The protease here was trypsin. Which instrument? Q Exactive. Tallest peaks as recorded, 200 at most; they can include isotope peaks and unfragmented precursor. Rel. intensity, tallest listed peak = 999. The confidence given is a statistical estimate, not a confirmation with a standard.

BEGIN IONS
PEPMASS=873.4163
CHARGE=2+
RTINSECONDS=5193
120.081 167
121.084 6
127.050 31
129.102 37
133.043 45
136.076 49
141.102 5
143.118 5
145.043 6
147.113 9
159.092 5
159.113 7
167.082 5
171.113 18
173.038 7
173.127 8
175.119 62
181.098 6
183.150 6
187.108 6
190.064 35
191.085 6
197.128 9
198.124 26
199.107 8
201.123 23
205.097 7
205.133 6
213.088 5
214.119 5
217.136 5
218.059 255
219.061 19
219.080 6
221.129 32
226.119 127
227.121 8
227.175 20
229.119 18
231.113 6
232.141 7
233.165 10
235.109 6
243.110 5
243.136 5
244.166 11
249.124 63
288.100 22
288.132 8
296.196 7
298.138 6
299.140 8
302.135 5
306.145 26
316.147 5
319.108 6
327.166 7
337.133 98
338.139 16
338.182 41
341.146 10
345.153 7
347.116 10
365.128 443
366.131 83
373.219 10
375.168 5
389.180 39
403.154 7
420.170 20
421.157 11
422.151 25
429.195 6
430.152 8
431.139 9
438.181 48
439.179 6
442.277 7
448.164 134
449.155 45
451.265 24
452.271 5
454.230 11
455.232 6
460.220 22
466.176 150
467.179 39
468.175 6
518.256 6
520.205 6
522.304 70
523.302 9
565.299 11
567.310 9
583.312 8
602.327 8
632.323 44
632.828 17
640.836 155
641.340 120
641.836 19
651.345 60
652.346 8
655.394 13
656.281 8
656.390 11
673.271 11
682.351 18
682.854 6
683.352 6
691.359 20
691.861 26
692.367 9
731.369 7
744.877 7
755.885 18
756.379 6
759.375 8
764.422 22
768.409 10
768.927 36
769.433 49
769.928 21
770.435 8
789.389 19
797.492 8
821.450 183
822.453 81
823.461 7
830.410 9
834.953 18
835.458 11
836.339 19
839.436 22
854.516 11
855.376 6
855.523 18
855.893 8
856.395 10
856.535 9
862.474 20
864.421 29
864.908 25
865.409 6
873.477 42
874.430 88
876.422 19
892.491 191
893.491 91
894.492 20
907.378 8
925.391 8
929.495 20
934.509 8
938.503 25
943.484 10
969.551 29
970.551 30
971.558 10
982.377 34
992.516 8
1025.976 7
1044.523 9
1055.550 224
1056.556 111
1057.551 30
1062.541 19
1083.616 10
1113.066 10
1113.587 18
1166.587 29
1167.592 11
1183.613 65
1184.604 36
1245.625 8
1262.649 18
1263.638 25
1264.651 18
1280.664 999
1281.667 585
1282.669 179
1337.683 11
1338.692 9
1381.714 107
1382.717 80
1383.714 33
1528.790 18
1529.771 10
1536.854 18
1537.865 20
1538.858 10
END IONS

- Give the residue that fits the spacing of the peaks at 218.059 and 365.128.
  Subtraction gives 147.069, which matches the residue mass of phenylalanine (F) (147.068).

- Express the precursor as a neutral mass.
  1744.818 Da, i.e. (m/z − 1.00728) × 2.

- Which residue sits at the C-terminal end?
  Arginine, written R.

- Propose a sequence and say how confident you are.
    C[+57.0215]GFTPQYAGLEALYR (high, 99%)

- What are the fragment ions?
  175.119 [y1]; 338.182 [y2]; 451.265 [y3]; 522.304 [y4]; 651.345 [y5]; 821.450 [y7]; 892.491 [y8]; 1055.550 [y9]; 1183.613 [y10]; 1280.664 [y11]; 640.836 [y11^2+]; 1381.714 [y12]; 691.359 [y12^2+]; 1528.790 [y13]; 218.059 [b2]; 365.128 [b3]; 466.176 [b4]; 925.391 [b8]; 1166.587 [y10-NH3]; 1262.649 [y11-H2O]; 1263.638 [y11-NH3]; 632.323 [y11-NH3^2+]; 682.351 [y12-H2O^2+]; 755.885 [y13-H2O^2+]; 347.116 [b3-H2O]; 448.164 [b4-H2O]; 673.271 [b6-H2O]; 836.339 [b7-H2O]; 907.378 [b8-H2O]; 133.043 [a1]; 190.064 [a2]; 337.133 [a3]; 438.181 [a4]; 864.421 [prec-H2O^2+]; 864.908 [prec-NH3^2+]; 143.118 [GL-CO internal]; 171.113 [GL internal]; 181.098 [TP-H2O internal]; 198.124 [PQ-CO internal]; 199.107 [TP internal]; 205.097 [GF internal]; 221.129 [FT-CO internal]; 226.119 [PQ internal]; 231.113 [FT-H2O internal]; 235.109 [YA internal]; 243.136 [LE internal]; 249.124 [FT internal]; 306.145 [GFT internal]; 327.166 [TPQ internal]; 389.180 [PQY internal]; 460.220 [PQYA internal]; 120.081 [F immonium]; 136.076 [Y immonium]; 121.084 [F immonium isotope]; 219.061 [b2 isotope]; 227.121 [PQ internal isotope]; 338.139 [a3 isotope]; 366.131 [b3 isotope]; 452.271 [y3 isotope]; 467.179 [b4 isotope]; 632.828 [y11-NH3^2+ isotope]; 641.340 [y11^2+ isotope]; 641.836 [y11^2+ 2nd isotope]; 652.346 [y5 isotope]; 682.854 [y12-H2O^2+ isotope]; 683.352 [y12-H2O^2+ 2nd isotope]; 691.861 [y12^2+ isotope]; 692.367 [y12^2+ 2nd isotope]; 822.453 [y7 isotope]; 823.461 [y7 2nd isotope]; 865.409 [prec-NH3^2+ isotope]; 893.491 [y8 isotope]; 894.492 [y8 2nd isotope]; 1056.556 [y9 isotope]; 1057.551 [y9 2nd isotope]; 1167.592 [y10-NH3 isotope]; 1264.651 [y11-NH3 isotope]; 1281.667 [y11 isotope]; 1282.669 [y11 2nd isotope]; 1382.717 [y12 isotope]; 1383.714 [y12 2nd isotope]

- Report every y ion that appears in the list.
  y1, y2, y3, y4, y5, y7, y8, y9, y10, y11, y12 and y13.